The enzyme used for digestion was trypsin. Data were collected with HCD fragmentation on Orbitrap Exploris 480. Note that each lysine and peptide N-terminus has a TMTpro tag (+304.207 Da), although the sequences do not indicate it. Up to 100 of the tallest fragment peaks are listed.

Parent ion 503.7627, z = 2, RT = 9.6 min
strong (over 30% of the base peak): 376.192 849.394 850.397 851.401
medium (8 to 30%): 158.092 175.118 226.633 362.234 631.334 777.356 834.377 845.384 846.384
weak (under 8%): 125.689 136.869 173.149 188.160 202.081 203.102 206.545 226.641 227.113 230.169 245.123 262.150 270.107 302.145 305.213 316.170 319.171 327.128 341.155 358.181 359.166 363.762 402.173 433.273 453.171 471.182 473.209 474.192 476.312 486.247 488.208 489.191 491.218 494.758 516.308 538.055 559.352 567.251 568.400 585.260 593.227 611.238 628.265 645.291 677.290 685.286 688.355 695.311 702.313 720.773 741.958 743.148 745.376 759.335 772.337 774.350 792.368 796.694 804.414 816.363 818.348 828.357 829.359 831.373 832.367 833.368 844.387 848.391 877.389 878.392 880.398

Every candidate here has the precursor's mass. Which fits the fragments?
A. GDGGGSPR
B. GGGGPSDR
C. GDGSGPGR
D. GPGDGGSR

D, peptide GPGDGGSR. Matched fragment ions of the b and y series: 3 for A, 3 for B, 3 for C and 11 for D.

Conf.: almost certain
Annotation:
y4	376.192
b4	631.334
y1	175.118
y1-NH3	158.092
b1	362.234
y7	645.291
int PGD	270.107
b6	745.376
y7-NH3	628.265
y4-NH3	359.166
y2-NH3	245.123
b5	688.355
int PGDG	327.128
tag ion	305.213
b3	516.308
y5-NH3	474.192
precursor-H2O²⁺	494.758
y3-NH3	302.145
y5	491.218
y4-H2O	358.181
y2	262.150
y3	319.171
int PGDGGS	471.182
y5-H2O	473.209
int GGS	202.081